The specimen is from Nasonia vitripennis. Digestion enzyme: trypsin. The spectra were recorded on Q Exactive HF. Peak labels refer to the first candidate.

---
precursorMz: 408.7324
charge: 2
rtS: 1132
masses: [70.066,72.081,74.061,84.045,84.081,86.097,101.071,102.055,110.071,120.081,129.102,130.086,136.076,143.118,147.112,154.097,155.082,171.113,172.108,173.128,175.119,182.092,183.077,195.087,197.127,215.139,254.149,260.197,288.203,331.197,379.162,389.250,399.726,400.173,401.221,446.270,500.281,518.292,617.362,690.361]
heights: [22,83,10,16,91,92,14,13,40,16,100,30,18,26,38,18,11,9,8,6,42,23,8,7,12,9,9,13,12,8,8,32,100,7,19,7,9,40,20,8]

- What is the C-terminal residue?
  Arginine, R.

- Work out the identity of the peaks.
    175.119 y1+ +R
  288.203 y2+ +I
  389.250 y3+ +T
  518.292 y4+ +E
  617.362 y5+ +V
  500.281 y4-H2O+
  182.092 b2-H2O+
  183.077 b2-NH3+
  101.071 a1+
  172.108 a2+
  399.726 precursor-H2O++
  143.118 internal-AV-CO
  171.113 internal-AV
  197.127 internal-TI-H2O
  215.139 internal-TI
  72.081 imm(V)
  74.061 imm(T)
  84.045 imm(E-H2O)
  86.097 imm(L/I)
  102.055 imm(E)

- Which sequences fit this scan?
  - QAVETIR - almost certain, 99%

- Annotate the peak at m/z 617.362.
  The ion y5+ accounts for m/z 617.362: the last 5 residues (VETIR), charge 1+.

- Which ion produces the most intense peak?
  The identity of the m/z 399.726 peak is precursor-H2O++: the whole peptide after loss of water.

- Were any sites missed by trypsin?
  No missed sites.

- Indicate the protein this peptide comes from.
  10-formyltetrahydrofolate dehydrogenase (100119020, A0A7M7G7T3), residues 326 to 332.